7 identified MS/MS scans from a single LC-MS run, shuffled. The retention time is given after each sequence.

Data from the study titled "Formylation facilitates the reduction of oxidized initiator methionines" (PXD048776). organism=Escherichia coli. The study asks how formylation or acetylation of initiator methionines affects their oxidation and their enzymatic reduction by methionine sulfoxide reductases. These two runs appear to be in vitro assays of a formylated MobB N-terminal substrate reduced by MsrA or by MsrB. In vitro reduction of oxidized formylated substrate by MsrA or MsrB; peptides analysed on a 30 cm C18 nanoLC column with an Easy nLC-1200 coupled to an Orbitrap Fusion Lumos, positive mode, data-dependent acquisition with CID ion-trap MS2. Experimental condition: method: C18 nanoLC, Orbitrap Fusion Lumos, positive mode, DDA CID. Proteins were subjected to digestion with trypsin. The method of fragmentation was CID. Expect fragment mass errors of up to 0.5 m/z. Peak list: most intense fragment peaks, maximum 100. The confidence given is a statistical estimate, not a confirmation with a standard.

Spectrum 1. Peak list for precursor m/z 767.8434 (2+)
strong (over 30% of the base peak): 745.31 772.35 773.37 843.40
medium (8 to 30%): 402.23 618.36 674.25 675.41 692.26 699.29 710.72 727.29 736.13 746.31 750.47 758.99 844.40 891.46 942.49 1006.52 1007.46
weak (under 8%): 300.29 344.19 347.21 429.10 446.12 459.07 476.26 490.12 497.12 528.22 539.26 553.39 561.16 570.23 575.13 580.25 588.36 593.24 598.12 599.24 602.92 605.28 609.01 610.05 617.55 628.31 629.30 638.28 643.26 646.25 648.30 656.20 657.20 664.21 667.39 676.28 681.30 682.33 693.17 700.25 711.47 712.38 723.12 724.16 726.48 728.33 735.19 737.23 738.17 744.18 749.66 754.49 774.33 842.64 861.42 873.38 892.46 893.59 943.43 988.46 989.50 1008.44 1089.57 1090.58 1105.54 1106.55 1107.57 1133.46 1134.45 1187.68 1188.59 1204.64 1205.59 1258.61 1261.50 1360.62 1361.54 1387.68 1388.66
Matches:
  SDGADM[+15.9949]VAPSGEGAVR (very strong, 99%)
Marked peaks:
y4: 402.23
y6: 588.36
y7: 675.41
y8: 772.35
y9: 843.40
y10: 942.49
y11: 1089.57
y12: 1204.64
b5: 446.12
b6: 593.24
b7: 692.26
b12: 1133.46
b14: 1261.50
b15: 1360.62
y13-NH3: 1258.61
b6-H2O: 575.13
b7-H2O: 674.25
b8-H2O: 745.31
a7: 664.21
p-H2O(2+): 758.99
y7 iso1: 676.28
b7 iso1: 693.17
b8-H2O iso1: 746.31
y8 iso1: 773.37
y9 iso1: 844.40
y10 iso1: 943.43
y11 iso1: 1090.58
b12 iso1: 1134.45
y12 iso1: 1205.59
b15 iso1: 1361.54
Eluted at 27.3 min

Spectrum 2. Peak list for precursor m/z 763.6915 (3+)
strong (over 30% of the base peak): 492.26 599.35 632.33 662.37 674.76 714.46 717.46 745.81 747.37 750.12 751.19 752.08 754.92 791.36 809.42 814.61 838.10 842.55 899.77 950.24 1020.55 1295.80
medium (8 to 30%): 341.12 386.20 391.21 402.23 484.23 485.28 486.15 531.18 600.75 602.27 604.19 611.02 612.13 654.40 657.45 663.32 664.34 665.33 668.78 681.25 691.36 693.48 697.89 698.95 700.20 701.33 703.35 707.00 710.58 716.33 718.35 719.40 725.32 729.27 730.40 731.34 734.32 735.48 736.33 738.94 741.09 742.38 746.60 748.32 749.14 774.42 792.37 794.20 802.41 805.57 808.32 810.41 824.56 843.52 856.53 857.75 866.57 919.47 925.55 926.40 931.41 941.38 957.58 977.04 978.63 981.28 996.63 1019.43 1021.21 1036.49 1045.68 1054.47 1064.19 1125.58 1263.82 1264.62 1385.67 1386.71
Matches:
  EDLAEQGIDDLADIEGLTDEK (very strong, 99%)
Marked peaks:
y3: 391.21
y4: 492.26
y6: 662.37
y7: 791.36
y9: 1019.43
y11(2+): 602.27
y13(2+): 717.46
y15(2+): 802.41
y16(2+): 866.57
b8: 856.53
b13: 1385.67
b13(2+): 693.48
b14(2+): 750.12
b15(2+): 814.61
b17(2+): 899.77
b18(2+): 950.24
b7-H2O: 725.32
y6 iso1: 663.32
b13 iso1: 1386.71
Eluted at 105.8 min

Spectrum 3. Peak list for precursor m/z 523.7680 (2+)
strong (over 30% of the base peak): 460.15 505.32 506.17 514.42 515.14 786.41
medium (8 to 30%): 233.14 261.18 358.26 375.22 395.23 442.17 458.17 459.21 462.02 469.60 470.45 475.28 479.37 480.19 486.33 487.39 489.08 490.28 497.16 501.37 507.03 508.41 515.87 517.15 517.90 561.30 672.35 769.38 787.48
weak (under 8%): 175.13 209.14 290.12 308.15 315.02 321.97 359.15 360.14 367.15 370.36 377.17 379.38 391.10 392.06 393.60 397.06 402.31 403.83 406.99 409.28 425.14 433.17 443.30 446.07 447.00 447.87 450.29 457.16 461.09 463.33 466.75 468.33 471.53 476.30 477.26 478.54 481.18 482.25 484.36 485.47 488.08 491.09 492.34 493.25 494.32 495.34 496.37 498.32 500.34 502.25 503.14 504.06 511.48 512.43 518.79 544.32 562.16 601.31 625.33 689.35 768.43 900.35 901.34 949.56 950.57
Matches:
  PYNADKPNK (very strong, 99%)
Marked peaks:
y3: 358.26
y4: 486.33
y5: 601.31
y6: 672.35
y7: 786.41
y8: 949.56
y8(2+): 475.28
b3: 375.22
b5: 561.30
b6: 689.35
b5-NH3: 544.32
a2: 233.14
b2 or y2: 261.18
b7-NH3 or y7-NH3: 769.38
p-H2O(2+): 515.14
y3 iso1: 359.15
b5 iso1: 562.16
y7 iso1: 787.48
y8 iso1: 950.57
Eluted at 16.3 min

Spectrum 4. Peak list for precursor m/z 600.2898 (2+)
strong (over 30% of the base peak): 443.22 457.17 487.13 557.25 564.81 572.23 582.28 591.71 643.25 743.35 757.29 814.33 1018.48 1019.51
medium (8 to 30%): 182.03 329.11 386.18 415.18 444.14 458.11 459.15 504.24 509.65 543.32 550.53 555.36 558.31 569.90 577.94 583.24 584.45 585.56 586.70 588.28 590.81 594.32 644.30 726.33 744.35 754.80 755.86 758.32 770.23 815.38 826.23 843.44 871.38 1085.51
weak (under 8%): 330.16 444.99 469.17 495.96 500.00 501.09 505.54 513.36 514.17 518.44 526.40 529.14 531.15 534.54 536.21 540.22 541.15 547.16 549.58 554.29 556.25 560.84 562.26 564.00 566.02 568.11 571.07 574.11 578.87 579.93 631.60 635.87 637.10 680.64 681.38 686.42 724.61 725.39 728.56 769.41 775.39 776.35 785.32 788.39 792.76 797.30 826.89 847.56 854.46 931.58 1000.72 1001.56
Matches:
  LTDINWAGFY (very strong, 99%)
Marked peaks:
y1: 182.03
y2: 329.11
y3: 386.18
y4: 457.17
y5: 643.25
y6: 757.29
b3: 330.16
b4: 443.22
b5: 557.25
b6: 743.35
b7: 814.33
b8: 871.38
b9: 1018.48
b5-NH3: 540.22
b6-H2O: 725.39
b6-NH3: 726.33
b7-NH3: 797.30
b8-NH3: 854.46
a4: 415.18
a8: 843.44
p-H2O(2+): 591.71
b4 iso1: 444.14
y4 iso1: 458.11
b5 iso1: 558.31
y5 iso1: 644.30
b6 iso1: 744.35
y6 iso1: 758.32
b7 iso1: 815.38
b9 iso1: 1019.51
Eluted at 100.8 min

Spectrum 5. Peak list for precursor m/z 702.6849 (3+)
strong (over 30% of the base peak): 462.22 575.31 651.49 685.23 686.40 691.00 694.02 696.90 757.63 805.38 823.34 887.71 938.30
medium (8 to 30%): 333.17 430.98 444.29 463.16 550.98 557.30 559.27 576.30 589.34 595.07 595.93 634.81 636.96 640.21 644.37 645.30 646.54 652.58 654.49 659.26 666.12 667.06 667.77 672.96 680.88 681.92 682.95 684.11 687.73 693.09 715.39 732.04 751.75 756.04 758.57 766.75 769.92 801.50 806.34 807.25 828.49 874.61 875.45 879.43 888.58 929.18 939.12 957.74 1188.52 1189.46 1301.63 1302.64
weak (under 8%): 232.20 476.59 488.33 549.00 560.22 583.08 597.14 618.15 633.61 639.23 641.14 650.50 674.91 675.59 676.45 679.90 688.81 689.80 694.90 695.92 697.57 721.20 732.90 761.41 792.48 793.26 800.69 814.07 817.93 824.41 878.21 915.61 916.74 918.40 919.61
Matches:
  GLGIM[+15.9949]GGGSLEEALTELETGR (very strong, 99%)
Marked peaks:
y2: 232.20
y3: 333.17
y4: 462.22
y5: 575.31
y7: 805.38
y8: 918.40
y12(2+): 680.88
b5: 488.33
b8: 659.26
b12(2+): 559.27
b13: 1188.52
b13(2+): 595.07
b14: 1301.63
b14(2+): 651.49
b16(2+): 766.75
b17(2+): 823.34
b18(2+): 887.71
b19(2+): 938.30
y4-H2O: 444.29
y5-H2O: 557.30
b16-H2O(2+): 757.63
b17-H2O(2+): 814.07
b19-H2O(2+): 929.18
p-H2O(3+): 696.90
y4 iso1: 463.16
y5 iso1: 576.30
y7 iso1: 806.34
b13 iso1: 1189.46
Eluted at 106.7 min

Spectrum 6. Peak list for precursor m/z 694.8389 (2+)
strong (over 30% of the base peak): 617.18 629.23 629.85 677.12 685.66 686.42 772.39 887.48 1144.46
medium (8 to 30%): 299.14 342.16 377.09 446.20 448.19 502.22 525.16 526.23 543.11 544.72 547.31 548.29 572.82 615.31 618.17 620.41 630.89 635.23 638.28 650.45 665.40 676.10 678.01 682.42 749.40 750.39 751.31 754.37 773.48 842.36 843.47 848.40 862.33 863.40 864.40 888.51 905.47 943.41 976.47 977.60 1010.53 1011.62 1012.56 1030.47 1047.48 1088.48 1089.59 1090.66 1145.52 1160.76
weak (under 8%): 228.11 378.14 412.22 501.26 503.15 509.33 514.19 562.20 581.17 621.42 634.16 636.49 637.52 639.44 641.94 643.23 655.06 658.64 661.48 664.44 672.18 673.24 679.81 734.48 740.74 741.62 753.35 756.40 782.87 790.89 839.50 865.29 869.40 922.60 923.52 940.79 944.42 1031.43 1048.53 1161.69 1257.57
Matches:
  DLLC[+57.0215]DPQTSGGLL (very strong, 99%)
Marked peaks:
y5: 446.20
y6: 547.31
y8: 772.39
y9: 887.48
y10: 1047.48
b3: 342.16
b4: 502.22
b5: 617.18
b7: 842.36
b8: 943.41
b9: 1030.47
b11: 1144.46
b12: 1257.57
y2-NH3: 228.11
y8-H2O: 754.37
y9-H2O: 869.40
p-H2O(2+): 685.66
b4 iso1: 503.15
y6 iso1: 548.29
b5 iso1: 618.17
y8 iso1: 773.48
b7 iso1: 843.47
y9 iso1: 888.51
b8 iso1: 944.42
b9 iso1: 1031.43
y10 iso1: 1048.53
b11 iso1: 1145.52
Eluted at 89.6 min

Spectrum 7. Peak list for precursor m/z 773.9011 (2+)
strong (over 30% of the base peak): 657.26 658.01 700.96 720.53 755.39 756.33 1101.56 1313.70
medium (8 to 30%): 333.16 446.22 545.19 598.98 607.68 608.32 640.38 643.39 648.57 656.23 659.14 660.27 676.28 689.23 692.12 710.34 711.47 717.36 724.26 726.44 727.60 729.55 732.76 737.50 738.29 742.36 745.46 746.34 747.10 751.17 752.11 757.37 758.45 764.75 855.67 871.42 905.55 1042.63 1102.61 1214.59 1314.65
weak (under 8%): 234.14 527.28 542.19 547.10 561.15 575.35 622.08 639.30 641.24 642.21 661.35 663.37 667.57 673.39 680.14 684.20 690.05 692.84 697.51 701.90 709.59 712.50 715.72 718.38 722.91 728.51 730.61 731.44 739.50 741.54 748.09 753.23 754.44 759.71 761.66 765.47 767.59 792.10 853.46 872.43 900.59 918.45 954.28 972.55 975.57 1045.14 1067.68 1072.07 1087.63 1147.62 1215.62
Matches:
  QASITQELTEIVSGA (strong, 95%)
Marked peaks:
y3: 234.14
y4: 333.16
y5: 446.22
y6: 575.35
y7: 676.28
y9: 918.45
y11: 1147.62
b8: 871.42
b9: 972.55
b10: 1101.56
b11: 1214.59
b12: 1313.70
b8-H2O: 853.46
p-H2O(2+): 764.75
b8 iso1: 872.43
b10 iso1: 1102.61
b11 iso1: 1215.62
b12 iso1: 1314.65
Eluted at 114.2 min